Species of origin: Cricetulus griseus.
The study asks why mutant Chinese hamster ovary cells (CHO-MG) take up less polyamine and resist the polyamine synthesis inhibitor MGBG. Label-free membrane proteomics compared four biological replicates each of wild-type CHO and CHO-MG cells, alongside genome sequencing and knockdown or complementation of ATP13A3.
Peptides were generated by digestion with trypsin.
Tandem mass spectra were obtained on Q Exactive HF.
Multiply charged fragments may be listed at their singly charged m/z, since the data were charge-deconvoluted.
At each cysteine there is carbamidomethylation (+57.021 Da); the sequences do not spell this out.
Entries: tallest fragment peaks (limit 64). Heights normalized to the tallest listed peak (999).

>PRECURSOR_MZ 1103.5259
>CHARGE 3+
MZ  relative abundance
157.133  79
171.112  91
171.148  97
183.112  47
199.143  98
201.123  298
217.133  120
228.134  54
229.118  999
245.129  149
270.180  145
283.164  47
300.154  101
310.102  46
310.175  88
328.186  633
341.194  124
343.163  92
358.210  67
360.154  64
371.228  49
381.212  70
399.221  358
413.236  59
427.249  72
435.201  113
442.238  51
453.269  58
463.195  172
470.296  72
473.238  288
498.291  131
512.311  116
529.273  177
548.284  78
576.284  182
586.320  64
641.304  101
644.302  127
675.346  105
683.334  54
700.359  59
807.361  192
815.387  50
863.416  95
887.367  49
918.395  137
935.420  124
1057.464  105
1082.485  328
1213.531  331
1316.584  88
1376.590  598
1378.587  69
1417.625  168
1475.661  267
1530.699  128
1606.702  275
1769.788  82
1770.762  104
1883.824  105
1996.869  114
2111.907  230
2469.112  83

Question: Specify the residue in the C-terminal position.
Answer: It is lysine (K).

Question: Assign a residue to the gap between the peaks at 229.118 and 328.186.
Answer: The residue mass of valine (V) is 99.068, which matches the gap of 99.068.

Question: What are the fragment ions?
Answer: internal-VA (171.112); internal-VV-CO (171.148); internal-VV (199.143); a2 (201.123); internal-PF-CO (217.133); internal-IN (228.134); b2 (229.118); internal-PF (245.129); internal-VVA (270.180); b3-H2O (310.175); b3 (328.186); y3 (341.194); internal-IND (343.163); internal-PFI (358.210); internal-DPF (360.154); internal-EVVA (399.221); b4 (427.249); y4 (442.238); a5 (470.296); internal-DPFI (473.238); b5 (498.291); y5 (529.273); internal-PFIDL (586.320); y6 (644.302); y7 (807.361); y8-NH3 (918.395); y8 (935.420); y9 (1082.485); y10 (1213.531); y11 (1376.590); y12 (1475.661); y13 (1606.702); y14 (1769.788); y15 (1883.824); y16 (1996.869); y17 (2111.907); y20 (2469.112)

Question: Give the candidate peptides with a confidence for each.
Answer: VEVVAINDPFIDLNYMVYMFQYDSTHGK [secure, 98%]

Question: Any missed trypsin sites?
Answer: None were missed.

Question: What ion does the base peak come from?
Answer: Peak m/z 229.118 -> b2: the first 2 residues (VE), charge 1+.

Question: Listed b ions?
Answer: b2, b3, b4 and b5.

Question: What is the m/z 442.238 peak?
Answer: The ion y4 gives the peak at m/z 442.238; it corresponds to the last 4 residues (THGK), charge 1+.